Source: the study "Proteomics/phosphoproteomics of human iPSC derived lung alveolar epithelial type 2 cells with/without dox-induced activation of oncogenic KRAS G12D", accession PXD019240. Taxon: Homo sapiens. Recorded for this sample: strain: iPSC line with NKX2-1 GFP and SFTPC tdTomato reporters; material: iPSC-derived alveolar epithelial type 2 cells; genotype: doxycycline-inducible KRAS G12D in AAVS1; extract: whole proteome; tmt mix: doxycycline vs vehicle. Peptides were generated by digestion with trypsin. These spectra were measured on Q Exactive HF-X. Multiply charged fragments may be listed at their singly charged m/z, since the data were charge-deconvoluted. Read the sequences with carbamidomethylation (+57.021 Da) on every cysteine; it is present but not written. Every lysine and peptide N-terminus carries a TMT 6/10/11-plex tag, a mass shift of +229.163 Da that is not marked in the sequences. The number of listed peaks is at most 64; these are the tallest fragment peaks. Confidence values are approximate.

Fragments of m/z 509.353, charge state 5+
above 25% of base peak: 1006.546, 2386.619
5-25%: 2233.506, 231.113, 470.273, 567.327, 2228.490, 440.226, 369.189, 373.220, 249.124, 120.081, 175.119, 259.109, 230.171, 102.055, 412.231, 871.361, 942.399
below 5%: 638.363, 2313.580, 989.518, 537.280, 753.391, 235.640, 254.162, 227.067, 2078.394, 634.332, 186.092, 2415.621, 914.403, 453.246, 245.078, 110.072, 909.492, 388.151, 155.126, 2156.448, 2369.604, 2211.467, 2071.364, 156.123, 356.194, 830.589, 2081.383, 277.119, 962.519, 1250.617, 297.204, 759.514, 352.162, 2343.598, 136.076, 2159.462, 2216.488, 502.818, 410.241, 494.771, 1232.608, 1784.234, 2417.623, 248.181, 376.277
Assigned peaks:
cleaved tag	230.171
y1	376.277
b3	759.514
y3	830.589
y8	1784.234
Leading candidate: TAKPKAAKPKK
Confidence: 90%
Molecular formula: C101[13C]24H218N22[15N]6O25
Theoretical neutral mass: 2541.7275 Da
Share of listed intensity explained: 3%
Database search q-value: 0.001
Species: Homo sapiens
Residues whose order the peaks leave open: T1-K3, P4-K8, P9-K10